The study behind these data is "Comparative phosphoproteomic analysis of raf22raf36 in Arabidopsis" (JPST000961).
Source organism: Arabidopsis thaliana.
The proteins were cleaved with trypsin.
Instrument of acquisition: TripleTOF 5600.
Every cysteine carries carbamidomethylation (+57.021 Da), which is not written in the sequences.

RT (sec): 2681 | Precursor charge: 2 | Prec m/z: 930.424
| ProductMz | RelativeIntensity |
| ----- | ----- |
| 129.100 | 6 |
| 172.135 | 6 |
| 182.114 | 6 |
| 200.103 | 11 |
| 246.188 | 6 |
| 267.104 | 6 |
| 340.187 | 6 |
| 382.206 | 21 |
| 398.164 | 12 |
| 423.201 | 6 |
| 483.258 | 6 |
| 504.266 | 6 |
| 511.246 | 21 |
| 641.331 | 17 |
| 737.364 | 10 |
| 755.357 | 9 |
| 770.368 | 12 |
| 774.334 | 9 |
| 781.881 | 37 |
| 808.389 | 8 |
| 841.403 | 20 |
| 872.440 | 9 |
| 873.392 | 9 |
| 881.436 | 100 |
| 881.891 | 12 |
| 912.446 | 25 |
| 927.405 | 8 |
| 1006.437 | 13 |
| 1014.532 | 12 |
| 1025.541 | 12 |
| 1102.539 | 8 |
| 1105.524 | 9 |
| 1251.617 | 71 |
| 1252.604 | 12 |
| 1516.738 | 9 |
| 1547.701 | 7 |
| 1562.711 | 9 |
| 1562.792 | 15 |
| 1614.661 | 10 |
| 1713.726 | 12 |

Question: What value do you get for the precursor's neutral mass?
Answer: A neutral mass of 1858.833 Da follows from (m/z − 1.00728) × 2.

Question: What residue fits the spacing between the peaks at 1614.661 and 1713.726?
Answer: A gap of 99.065 fits valine (V), residue mass 99.068.

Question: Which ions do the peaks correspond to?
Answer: 504.266 -> y4, 641.331 -> y5 +H, 770.368 -> y6 +E, 841.403 -> y7 +A, 912.446 -> y8 +A, 1025.541 -> y9 +L, 1251.617 -> y11 +PE, 774.334 -> y13++ +S[Phospho]E, 200.103 -> b2 +AQ, 1614.661 -> b14, 1713.726 -> b15 +V, 1562.792 -> y14-H3PO4, 781.881 -> y14-H3PO4++, 382.206 -> b4-H3PO4, 511.246 -> b5-H3PO4, 808.389 -> b15-H3PO4++, 881.436 -> prec-H3PO4++, 340.187 -> internal PEL

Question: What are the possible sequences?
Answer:
1. AQIS[Phospho]EPELAAEHEEVK (99%)

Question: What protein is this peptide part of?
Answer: Dehydrin COR47 (COR47, P31168), residues 61 to 76 (other genes whose proteins hold it: 1).

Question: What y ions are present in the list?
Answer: y4, y5, y6, y7, y8, y9, y11 and y13.

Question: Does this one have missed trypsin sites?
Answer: Zero missed sites.

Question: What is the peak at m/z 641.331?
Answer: Ion y5 is the peak at m/z 641.331: the last 5 residues (HEEVK), charge 1+.